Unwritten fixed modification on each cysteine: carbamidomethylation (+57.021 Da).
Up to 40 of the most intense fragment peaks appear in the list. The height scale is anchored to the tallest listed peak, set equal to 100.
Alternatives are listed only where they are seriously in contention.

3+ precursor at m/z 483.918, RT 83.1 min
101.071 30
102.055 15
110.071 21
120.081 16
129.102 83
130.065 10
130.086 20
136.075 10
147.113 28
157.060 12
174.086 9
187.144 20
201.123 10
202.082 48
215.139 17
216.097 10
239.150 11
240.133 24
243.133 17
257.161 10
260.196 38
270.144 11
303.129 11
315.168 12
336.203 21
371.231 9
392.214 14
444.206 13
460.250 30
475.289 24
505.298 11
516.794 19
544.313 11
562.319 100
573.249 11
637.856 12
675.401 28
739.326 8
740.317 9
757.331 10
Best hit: SNIEETTISSQKI
Reliability: 99%
Modified residues: none | Bonds covered: 8 of 12 | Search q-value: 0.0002 | Species: Homo sapiens
Identified fragments: 260.196 y2, 475.289 y4, 562.319 y5, 675.401 y6, 202.082 b2, 315.168 b3, 444.206 b4, 573.249 b5, 371.231 y3-NH3, 544.313 y5-H2O, 757.331 b7-H2O, 174.086 a2, 303.129 int SSQ, 101.071 imm. Q, 102.055 imm. E

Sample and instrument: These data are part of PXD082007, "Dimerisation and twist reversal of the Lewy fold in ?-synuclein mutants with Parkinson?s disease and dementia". Sample origin: Homo sapiens. Sample conditions: material: brain; extract: sarkosyl-insoluble fraction; clinical group: Parkinson's disease; method: label-free LC-MS/MS, Q Exactive Plus. Proteolysis: trypsin. Fragmentation type: HCD.